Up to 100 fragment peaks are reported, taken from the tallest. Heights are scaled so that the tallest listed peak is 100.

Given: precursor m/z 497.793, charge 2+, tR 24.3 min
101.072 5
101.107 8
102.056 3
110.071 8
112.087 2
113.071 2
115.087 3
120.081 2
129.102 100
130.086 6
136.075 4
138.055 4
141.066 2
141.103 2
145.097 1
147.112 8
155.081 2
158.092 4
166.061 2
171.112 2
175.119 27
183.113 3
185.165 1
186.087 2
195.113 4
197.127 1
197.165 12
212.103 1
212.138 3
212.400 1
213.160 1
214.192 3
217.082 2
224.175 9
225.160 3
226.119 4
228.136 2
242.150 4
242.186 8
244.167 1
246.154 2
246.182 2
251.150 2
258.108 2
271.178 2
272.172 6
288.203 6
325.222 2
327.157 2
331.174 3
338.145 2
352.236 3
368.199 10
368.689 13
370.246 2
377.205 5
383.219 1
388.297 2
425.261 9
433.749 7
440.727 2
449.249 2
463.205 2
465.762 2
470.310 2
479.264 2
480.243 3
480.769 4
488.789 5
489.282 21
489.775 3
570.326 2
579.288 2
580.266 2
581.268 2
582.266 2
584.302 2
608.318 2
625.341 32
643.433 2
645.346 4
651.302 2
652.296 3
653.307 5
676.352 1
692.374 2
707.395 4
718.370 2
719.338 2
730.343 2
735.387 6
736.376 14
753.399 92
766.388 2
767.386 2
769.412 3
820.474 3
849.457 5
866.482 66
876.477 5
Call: KLQEAHLR
Confidence in the match: 99%
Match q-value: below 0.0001
Protein's organism: Mus musculus
Measured neutral mass: 993.571 Da
Residues the ladder does not order: E4-A5
Explained peaks: 101.072 = immonium Q, 101.107 = a1+, 102.056 = immonium E, 110.071 = immonium H, 112.087 = immonium R-NH3, 158.092 = y1-NH3+, 175.119 = y1+, 214.192 = a2+, 224.175 = b2-H2O+, 225.160 = b2-NH3+, 242.150 = int LQ, 242.186 = b2+, 251.150 = int HL, 258.108 = int QE, 271.178 = y2-NH3+, 288.203 = y2+, 338.145 = int EAH, 352.236 = b3-H2O+, 368.199 = y6-H2O++, 368.689 = y6-NH3++, 370.246 = b3+, 377.205 = y6++, 425.261 = y3+, 433.749 = y7++, 488.789 = precursor-H2O++, 489.282 = precursor-NH3++, 570.326 = b5+, 608.318 = y5-NH3+, 625.341 = y5+, 707.395 = b6+, 735.387 = y6-H2O+, 736.376 = y6-NH3+, 753.399 = y6+, 820.474 = b7+, 849.457 = y7-NH3+, 866.482 = y7+

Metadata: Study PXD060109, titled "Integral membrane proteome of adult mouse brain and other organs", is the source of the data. The sample comes from Mus musculus. Experimental condition: genotype: wild type; material: forebrain; extract: integral membrane fraction (carbonate-extracted); time: adult. The peptides result from digestion with trypsin.